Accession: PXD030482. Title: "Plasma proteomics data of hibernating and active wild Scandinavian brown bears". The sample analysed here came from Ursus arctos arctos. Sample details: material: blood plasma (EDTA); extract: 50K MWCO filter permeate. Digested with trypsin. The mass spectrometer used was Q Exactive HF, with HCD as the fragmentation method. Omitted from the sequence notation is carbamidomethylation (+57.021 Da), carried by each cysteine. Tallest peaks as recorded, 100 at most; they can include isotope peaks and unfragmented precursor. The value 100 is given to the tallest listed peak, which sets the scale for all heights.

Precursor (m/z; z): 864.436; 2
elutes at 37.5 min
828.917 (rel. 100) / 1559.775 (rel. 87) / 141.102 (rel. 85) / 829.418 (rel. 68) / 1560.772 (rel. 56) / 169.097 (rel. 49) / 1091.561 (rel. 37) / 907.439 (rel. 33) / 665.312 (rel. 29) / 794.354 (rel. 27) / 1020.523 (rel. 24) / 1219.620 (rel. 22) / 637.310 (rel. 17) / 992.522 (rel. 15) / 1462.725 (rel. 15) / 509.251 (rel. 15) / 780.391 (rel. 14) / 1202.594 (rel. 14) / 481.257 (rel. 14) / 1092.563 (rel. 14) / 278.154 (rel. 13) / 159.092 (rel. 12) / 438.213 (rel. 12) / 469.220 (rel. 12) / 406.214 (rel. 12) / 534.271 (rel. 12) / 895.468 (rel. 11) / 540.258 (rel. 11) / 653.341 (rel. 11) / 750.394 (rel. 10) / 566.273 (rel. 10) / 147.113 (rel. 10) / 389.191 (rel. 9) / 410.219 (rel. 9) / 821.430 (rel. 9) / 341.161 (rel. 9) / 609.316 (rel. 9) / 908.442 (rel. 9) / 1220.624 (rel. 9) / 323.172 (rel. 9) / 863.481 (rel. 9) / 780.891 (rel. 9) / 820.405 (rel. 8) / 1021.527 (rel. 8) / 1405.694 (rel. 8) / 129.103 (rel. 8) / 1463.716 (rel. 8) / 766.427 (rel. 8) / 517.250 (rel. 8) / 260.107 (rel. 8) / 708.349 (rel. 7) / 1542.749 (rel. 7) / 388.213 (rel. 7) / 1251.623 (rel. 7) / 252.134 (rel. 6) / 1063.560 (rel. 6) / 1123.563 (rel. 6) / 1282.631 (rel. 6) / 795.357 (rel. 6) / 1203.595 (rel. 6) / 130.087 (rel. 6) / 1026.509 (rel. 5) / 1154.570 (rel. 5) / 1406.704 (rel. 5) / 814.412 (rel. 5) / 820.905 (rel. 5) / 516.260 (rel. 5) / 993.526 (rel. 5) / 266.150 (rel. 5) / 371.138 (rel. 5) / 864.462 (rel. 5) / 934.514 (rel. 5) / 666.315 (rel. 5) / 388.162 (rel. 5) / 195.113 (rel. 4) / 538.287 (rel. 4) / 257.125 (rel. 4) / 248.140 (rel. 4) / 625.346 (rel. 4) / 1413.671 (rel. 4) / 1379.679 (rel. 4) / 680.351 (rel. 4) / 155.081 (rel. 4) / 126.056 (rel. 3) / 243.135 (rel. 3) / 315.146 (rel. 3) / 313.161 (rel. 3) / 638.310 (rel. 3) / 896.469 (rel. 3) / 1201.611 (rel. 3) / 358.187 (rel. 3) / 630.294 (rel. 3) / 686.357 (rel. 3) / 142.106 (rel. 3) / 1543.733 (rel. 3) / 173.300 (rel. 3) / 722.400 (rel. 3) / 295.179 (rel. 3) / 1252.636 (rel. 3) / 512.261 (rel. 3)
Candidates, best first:
  APPGWQALLEMQQMK, confident, 99%
PTMs: none
Molecular formula: C77H122N20O21S2
Monoisotopic mass: 1726.8535 Da
Bonds covered: 14 of 14
Fragment assignments:
mz,ion
129.103,y1-H2O
130.087,y1-NH3
141.102,a2
142.106,a2+i
147.113,y1
155.081,int. PG
159.092,W immonium
169.097,b2
195.113,int. PP
243.135,int. LE
248.140,b3-H2O
252.134,int. PPG
257.125,int. QQ
260.107,int. MQ
266.150,b3
278.154,y2
295.179,a4
315.146,int. WQ
323.172,b4
341.161,int. PGW
389.191,y3-NH3
406.214,y3
438.213,int. PPGW
469.220,int. PGWQ
481.257,a5
509.251,b5
516.260,y4-H2O
517.250,y4-NH3
534.271,y4
540.258,int. PGWQA
566.273,int. PPGWQ
609.316,a6
637.310,b6
638.310,b6+i
653.341,int. PGWQAL
665.312,y5
666.315,y5+i
680.351,a7
708.349,b7
780.391,y13^2
780.891,y13^2+i
794.354,y6
795.357,y6+i
820.405,y14-NH3^2
820.905,y14-NH3^2+i
821.430,b8
828.917,y14^2
829.418,y14^2+i
907.439,y7
908.442,y7+i
934.514,b9
1020.523,y8
1021.527,y8+i
1063.560,b10
1091.561,y9
1092.563,y9+i
1201.611,y10-H2O
1202.594,y10-NH3
1203.595,y10-NH3+i
1219.620,y10
1220.624,y10+i
1405.694,y11
1406.704,y11+i
1462.725,y12
1463.716,y12+i
1542.749,y13-NH3
1559.775,y13
1560.772,y13+i